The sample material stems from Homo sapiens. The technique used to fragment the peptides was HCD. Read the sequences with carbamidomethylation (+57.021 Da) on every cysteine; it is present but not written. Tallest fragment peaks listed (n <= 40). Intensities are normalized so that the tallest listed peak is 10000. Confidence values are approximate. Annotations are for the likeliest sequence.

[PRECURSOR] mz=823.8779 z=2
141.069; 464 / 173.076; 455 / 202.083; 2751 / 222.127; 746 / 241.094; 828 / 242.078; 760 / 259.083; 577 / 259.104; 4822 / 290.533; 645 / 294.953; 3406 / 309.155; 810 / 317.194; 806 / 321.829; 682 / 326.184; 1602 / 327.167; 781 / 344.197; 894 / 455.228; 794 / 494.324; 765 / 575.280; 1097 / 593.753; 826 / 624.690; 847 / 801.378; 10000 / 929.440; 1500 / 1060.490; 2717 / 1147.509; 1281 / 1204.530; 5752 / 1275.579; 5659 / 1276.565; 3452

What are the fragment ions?
202.083 -> b2; 241.094 -> b3-18; 242.078 -> b3-17; 259.104 -> b3; 317.194 -> y3; 575.280 -> y5; 801.378 -> y7; 929.440 -> y8; 1060.490 -> y9; 1147.509 -> y10; 1204.530 -> y11; 1275.579 -> y12

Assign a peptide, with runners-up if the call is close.
1. SNGIAGSMQPEEEAAR 99%